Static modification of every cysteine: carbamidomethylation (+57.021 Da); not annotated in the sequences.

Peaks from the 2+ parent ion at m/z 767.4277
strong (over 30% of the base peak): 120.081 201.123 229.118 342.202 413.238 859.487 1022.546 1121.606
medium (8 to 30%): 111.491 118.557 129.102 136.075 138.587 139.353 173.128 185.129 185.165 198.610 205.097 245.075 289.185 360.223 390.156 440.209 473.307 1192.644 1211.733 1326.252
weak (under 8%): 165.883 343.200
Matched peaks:
y(1)-H2O: 129.10
Y immonium: 136.08
int(IA): 185.13
a(2): 201.12
b(2): 229.12
y(3): 289.19
b(3): 342.20
y(4)-NH3: 343.20
y(4): 360.22
b(4): 413.24
y(5): 473.31
y(9): 859.49
y(10): 1022.55
y(11): 1121.61
y(12): 1192.64
Putative peptide: DLIAVYGSELLAAAK, 99%
PTMs: none; Calculated mass: 1532.8450 Da; Mass error: -2.7 ppm; Explained intensity: 77%; Bond coverage: 8 of 14; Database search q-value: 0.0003; Observed mass: 1532.841 Da

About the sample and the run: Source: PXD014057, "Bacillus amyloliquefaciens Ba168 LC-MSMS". Organism of origin: Bacillus amyloliquefaciens. The sample: strain: Ba168 (CGMCC 6462); material: culture supernatant proteins; medium: inorganic nitrogen medium (glucose, ammonium sulfate); time: 72 h; extract: ammonium sulfate precipitate, tryptic digest. Protease: trypsin. The instrument used was Q Exactive.